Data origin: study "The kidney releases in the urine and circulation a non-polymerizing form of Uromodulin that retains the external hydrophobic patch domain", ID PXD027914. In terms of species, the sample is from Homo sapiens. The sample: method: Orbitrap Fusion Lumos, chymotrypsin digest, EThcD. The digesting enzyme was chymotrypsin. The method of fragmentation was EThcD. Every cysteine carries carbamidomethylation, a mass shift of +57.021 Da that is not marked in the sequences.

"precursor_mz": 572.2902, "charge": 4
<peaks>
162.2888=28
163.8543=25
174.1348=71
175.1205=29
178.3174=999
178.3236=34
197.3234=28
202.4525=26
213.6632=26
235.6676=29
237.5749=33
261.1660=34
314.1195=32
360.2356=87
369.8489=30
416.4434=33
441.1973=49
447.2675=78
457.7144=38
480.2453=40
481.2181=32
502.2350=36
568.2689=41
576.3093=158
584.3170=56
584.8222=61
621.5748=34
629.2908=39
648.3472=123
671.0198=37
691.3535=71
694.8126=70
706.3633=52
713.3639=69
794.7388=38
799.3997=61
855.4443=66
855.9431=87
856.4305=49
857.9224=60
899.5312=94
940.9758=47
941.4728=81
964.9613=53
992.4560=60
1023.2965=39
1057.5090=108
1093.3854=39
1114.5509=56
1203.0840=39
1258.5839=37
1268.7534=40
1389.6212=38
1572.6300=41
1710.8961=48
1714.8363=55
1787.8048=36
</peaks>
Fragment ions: y4 = 480.2453 | z6 = 691.3535 | z8 +DW = 992.4560 | z10^2+ +HQ = 629.2908 | z11^2+ +M = 694.8126 | z14^2+ +LPI = 856.4305 | z18^2+ = 1057.5090 | c1 +R = 174.1348 | c2 +S = 261.1660 | c3 +V = 360.2356 | c4 +S = 447.2675 | c5 +E = 576.3093 | c8 +LPI = 899.5312 | c10^2+ +MH = 584.3170 | c11^2+ +Q = 648.3472 | c14^2+ +DWL = 855.4443 | c16^2+ +NG = 940.9758 | c18^3+ +KE = 713.3639 | z10+1 = 1258.5839 | z11+1 = 1389.6212 | c10^2+ iso1 = 584.8222 | c14^2+ iso1 = 855.9431 | c16^2+ iso1 = 941.4728
Ranked matches: {"RSVSELPIMHQDWLNGKEF": "99%"}
PTMs: none | Chemical formula: C102H156N28O30S | Calculated monoisotopic mass: 2285.1263 Da | Cleavages seen: 14 of 18 | Stretches of unproven order: L6-I8, D12-W13, K17-E18